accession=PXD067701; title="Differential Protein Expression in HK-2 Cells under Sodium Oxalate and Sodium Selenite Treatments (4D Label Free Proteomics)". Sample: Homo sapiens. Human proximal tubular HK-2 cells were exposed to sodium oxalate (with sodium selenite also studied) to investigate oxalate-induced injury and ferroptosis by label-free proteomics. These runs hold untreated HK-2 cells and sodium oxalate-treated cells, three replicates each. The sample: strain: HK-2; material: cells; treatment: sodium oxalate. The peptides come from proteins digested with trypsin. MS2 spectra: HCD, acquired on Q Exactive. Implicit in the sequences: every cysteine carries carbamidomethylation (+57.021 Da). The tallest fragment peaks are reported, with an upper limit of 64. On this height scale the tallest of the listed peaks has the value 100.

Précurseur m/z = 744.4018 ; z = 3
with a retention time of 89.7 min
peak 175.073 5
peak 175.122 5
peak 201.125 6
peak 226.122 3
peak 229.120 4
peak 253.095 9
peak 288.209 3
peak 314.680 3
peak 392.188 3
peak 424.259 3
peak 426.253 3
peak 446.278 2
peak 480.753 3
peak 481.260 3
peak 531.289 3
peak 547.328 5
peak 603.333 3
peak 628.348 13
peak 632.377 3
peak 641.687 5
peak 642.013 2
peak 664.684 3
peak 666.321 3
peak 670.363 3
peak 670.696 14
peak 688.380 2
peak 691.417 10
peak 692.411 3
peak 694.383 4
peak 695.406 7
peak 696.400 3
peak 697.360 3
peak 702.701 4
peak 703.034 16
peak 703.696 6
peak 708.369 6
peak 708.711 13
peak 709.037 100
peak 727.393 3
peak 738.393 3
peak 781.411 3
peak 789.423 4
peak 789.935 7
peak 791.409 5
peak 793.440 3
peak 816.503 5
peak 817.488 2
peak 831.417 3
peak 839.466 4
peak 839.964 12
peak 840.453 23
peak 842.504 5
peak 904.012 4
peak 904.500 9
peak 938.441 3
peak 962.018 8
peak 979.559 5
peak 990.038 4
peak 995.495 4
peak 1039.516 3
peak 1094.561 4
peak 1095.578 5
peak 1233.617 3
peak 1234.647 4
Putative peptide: DHSSLLQGTLAEHFGVLPGPR
P(correct): 90%
Mods: none
Backbone bonds with an ion: 6 of 20
Species: Homo sapiens
Observed mass: 2230.184 Da
Peak assignments: y1 +R (175.12), y4 +PGP (426.25), y8 (842.50), y9 +H (979.56), y15^2+ (789.94), y19^2+ (990.04), b2 +DH (253.10), y13-18^2+ (688.38), y15-17^2+ (781.41), b12-18 (1234.65), parent-18^3+ (738.39)